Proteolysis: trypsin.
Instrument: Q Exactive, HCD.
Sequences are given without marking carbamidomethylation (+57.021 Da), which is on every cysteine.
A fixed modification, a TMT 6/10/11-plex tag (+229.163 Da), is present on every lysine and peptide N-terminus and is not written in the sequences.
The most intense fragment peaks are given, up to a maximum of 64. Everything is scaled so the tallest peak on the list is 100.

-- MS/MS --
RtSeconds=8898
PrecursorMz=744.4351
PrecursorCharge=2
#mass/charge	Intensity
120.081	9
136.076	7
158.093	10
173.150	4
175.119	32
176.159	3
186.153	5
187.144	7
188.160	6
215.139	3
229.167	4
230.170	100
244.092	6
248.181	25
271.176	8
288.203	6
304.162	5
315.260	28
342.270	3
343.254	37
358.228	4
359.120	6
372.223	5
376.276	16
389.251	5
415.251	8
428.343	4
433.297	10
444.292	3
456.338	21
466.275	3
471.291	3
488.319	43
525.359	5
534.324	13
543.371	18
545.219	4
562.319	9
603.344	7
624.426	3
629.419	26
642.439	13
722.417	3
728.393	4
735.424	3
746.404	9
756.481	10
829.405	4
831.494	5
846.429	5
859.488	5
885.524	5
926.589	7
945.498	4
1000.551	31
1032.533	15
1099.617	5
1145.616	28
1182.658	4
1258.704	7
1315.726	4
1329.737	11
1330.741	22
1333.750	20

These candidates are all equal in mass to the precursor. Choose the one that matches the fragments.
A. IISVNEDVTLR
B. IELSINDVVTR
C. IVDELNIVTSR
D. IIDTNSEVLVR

A, that is, IISVNEDVTLR.

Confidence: 0.99
Peak labels:
- y1-NH3, 158.09
- y1, 175.12
- internal-TL-CO, 187.14
- internal-TL, 215.14
- whole tag, 230.17
- internal-NE, 244.09
- y2-NH3, 271.18
- y2, 288.20
- a1, 315.26
- b1, 343.25
- internal-NED, 359.12
- y3-NH3, 372.22
- y3, 389.25
- a2, 428.34
- b2, 456.34
- y4-NH3, 471.29
- y4, 488.32
- b3-H2O, 525.36
- b3, 543.37
- y5, 603.34
- b4-H2O, 624.43
- b4, 642.44
- prec-H2O++, 735.42
- b5, 756.48
- y7-NH3, 829.41
- y7, 846.43
- b6, 885.52
- y8, 945.50
- b7, 1000.55
- y9, 1032.53
- b8, 1099.62
- y10, 1145.62
- b9-H2O, 1182.66